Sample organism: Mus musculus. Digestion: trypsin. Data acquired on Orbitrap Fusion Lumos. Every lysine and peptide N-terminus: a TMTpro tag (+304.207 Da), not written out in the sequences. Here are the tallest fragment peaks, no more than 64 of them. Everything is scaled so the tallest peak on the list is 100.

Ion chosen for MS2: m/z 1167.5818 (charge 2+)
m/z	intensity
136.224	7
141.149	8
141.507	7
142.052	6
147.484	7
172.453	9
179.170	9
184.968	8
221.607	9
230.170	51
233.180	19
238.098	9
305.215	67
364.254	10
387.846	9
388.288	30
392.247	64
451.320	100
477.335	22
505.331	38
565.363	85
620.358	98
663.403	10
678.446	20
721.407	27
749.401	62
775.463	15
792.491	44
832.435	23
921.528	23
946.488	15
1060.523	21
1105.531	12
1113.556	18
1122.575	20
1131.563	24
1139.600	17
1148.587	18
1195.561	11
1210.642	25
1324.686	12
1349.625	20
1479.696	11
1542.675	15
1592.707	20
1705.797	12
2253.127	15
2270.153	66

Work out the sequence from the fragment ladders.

Precursor m/z = 1167.5818, charge = 2+, neutral mass = 2333.149 Da.

y series, C-terminal end first, starting from the mass of water plus a proton (19.018):
y1 451.320: +432.302 = K(+304.21)
y2 565.363: +114.043 = N
y3 678.446: +113.083 = L/I
y4 792.491: +114.045 = N
y5 921.528: +129.037 = E
y(n) 1139.600: +218.072 = maybe A + M(+15.99), or M + S; order not shown
y(n) 1210.642: +71.042 = A
y(n) 1324.686: +114.044 = N
Interval from the last y ion to the full peptide (MH+): 1009.47 = a gap of unknown composition

b series (read from the N-terminus; start 1.007, a proton):
b1 392.247: +391.240 = S with the terminal +304.21
b2 505.331: +113.084 = L/I
b3 620.358: +115.027 = D
b4 749.401: +129.043 = E
b(n) 1195.561: +446.160 = a gap of unknown composition
b(n) 1542.675: +347.114 = a gap of unknown composition

The complement of y 1324.686 lies 261.08 from b 749.401: maybe M(+15.99) + N; order not shown

What the steps support is SLDE[gap 261.08]NA[gap 218.072]ENLNK; they leave the rest open. L = Leu or Ile.

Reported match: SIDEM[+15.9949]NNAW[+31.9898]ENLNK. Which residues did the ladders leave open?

The gap of 261.08 is M[+15.9949]N, calculated 261.078.
The gap of 218.072 is W[+31.9898], calculated 218.069.
Its calculated mass is 2333.145 Da, and the precursor gives 2333.149.

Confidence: 90%
Fragment assignments:
tag ion 305.215
a1 364.254
b1 392.247
y1 451.320
a2 477.335
b2 505.331
y2 565.363
b3 620.358
y3 678.446
a4 721.407
b4 749.401
y4-NH3 775.463
y4 792.491
b5-CH4SO 832.435
y5 921.528
b7-CH4SO 1060.523
y6-NH3 1122.575
b8-CH4SO 1131.563
y6 1139.600
b8 1195.561
y7 1210.642
y8 1324.686
b9-CH4SO 1349.625
b10 1542.675
b11-CH4SO 1592.707
b12-CH4SO 1705.797